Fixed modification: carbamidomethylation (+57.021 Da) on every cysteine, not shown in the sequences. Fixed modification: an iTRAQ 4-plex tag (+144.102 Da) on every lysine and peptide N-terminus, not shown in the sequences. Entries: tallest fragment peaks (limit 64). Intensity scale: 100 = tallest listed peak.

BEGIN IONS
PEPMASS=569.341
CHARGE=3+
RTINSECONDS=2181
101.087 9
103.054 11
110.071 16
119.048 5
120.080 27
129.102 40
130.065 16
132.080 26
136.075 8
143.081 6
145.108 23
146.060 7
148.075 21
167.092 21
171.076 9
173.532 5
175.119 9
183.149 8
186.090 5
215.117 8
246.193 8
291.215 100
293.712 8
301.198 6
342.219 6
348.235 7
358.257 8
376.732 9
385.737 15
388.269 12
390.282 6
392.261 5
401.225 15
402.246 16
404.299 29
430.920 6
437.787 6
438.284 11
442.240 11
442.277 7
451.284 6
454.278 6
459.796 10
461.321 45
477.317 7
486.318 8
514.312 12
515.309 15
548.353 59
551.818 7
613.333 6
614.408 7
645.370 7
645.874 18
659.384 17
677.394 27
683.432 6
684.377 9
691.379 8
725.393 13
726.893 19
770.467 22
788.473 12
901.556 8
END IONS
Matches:
  RLTVSSLQESGLK (confidence 99%)
Mods: only the fixed ones; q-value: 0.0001; Residues the ladder does not order: R1-V4
Annotation:
- 291.215: y1
- 548.353: y4
- 461.321: y3
- 404.299: y2
- 677.394: y5
- 145.108: cleaved tag
- 770.467: b6-H2O
- 659.384: y5-H2O
- 515.309: b8^2
- 385.737: b6-H2O^2
- 788.473: b6
- 901.556: b7
- 442.277: b7-H2O^2
- 614.408: b4
- 683.432: b5-H2O
- 451.284: b7^2
- 342.219: b5-H2O^2

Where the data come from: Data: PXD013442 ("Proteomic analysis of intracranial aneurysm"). Origin (species): Homo sapiens. Conditions of this sample: material: brain vessel tissue; groups in itraq mix: control and three intracranial aneurysm subgroups (pooled). Proteolytic enzyme: trypsin. Mass spectrometer: LTQ Orbitrap. Fragmentation method: HCD.